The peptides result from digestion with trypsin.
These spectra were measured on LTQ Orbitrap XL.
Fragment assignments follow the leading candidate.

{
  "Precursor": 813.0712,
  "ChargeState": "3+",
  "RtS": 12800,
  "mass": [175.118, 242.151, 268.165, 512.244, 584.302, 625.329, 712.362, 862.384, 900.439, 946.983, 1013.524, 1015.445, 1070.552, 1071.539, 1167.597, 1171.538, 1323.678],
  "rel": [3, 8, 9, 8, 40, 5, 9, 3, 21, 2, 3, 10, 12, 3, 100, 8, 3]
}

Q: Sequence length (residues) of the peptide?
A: Number of residues: 23.

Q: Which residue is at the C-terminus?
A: Arginine, R.

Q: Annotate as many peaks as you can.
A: {"1167.597": "y11", "584.302": "y11 2+", "900.439": "y8", "1070.552": "y10", "1015.445": "b9", "712.362": "y6", "268.165": "int. PGL", "242.151": "b2", "1171.538": "b11", "512.244": "y4", "625.329": "y5", "1323.678": "y13", "1013.524": "y9", "175.118": "y1"}

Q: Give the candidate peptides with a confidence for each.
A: LQYGYDFAGVGVPGLSTSLSYSR
Conf.: almost certain, 99%

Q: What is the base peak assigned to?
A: m/z 1167.597 represents y11, namely the last 11 residues (PGLSTSLSYSR), charge 1+.

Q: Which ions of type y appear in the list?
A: y1, y4, y5, y6, y8, y9, y10, y11 and y13.

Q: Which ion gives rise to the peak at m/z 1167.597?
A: m/z 1167.597 is y11: the last 11 residues (PGLSTSLSYSR), charge 1+.

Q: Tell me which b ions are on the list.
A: b2, b9 and b11.